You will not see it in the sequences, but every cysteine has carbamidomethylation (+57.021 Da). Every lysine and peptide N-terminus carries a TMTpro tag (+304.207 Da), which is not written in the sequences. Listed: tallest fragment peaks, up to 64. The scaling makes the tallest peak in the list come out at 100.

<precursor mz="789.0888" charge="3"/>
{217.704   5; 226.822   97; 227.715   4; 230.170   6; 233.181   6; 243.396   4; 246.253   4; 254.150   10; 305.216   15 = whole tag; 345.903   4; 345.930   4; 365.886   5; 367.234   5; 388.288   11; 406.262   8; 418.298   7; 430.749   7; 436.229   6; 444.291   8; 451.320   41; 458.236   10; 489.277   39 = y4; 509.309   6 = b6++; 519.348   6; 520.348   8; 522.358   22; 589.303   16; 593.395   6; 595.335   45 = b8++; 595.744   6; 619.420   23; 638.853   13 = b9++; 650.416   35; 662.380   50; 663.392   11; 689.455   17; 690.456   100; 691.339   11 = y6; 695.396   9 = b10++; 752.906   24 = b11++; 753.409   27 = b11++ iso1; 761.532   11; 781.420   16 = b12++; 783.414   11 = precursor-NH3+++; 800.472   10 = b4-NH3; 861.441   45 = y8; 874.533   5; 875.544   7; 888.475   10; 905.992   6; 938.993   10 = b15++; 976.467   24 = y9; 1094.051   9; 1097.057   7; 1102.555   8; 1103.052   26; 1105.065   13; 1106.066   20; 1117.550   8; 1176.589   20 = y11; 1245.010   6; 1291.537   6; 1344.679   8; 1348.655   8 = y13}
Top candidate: RIWGVTGDSLN(+0.98)GLSDSLNR
Est. probability: 80%

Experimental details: The proteins had been digested by trypsin. Spectra were acquired on Orbitrap Fusion Lumos.